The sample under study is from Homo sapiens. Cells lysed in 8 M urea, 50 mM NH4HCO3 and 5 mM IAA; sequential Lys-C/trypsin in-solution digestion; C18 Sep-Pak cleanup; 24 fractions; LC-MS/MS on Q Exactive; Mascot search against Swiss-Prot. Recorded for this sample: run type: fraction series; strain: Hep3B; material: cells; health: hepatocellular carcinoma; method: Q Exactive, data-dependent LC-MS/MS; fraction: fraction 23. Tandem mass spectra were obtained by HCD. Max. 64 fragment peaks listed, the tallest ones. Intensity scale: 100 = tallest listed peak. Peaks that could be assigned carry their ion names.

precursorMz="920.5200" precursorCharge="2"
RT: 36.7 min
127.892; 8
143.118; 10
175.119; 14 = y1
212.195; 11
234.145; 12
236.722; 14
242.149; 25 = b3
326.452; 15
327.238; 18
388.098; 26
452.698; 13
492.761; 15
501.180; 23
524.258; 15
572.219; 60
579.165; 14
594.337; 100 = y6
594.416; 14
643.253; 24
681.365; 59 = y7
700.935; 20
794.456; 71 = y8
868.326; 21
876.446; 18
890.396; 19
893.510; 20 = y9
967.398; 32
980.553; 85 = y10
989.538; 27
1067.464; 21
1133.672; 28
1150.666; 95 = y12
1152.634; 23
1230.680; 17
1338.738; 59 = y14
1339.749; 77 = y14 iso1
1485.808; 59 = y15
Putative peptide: ALGIFSTGLSVLSPPAGPR (confidence 0.99)
Modified residues: none; Monoisotopic mass: 1839.0254 Da; Precursor mass error: +0.0 ppm; Share of listed intensity explained: 56%; Cleavages seen: 10 of 18; Protein: Insulin-like growth factor 2 mRNA-binding protein 2 (IGF2BP2, Q9Y6M1); Organism: Homo sapiens; Precursor neutral mass: 1839.025 Da; Order not shown by the fragments: A1-G3, S6-T7, G8-L9, P14-P18